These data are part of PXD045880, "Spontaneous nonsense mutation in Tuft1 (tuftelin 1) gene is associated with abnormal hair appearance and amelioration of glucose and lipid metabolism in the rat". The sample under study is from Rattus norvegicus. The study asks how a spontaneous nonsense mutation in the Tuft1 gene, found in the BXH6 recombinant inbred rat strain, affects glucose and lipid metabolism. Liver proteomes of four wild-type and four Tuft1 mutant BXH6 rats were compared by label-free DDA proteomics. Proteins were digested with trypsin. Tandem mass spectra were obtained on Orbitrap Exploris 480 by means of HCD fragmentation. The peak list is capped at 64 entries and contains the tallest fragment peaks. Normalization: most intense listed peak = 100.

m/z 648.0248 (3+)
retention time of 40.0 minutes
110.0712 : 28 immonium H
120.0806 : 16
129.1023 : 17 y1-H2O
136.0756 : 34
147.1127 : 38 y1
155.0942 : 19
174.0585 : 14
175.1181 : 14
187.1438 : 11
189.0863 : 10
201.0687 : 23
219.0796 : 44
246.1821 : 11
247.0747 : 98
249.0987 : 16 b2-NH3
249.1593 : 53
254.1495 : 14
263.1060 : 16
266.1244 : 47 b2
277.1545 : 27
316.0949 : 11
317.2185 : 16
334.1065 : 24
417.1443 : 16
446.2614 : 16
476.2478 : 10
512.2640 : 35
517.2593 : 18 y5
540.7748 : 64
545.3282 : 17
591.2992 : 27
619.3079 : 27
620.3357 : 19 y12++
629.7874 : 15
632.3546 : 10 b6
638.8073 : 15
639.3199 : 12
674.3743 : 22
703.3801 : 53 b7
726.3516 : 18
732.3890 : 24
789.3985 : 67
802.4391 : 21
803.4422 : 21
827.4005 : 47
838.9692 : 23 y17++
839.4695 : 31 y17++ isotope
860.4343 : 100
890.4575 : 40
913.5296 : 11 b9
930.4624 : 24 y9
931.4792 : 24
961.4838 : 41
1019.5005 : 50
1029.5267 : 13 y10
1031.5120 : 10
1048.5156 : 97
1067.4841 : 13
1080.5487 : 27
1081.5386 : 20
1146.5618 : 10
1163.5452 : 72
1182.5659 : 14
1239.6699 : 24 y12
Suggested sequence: HQPLGVAPLVGNNKPDASK
Assignment confidence: 90%
Modifications: none; Error: +4.8 ppm; Explained intensity: 20%; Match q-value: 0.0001
Likely interfering peptide: MDSTANEVEAVK, 2+, precursor 647.30. Ions: y2 246.1821, b2 247.0747, y3 317.2185, b3 334.1065, y4 446.2614, y5 545.3282, y6 674.3743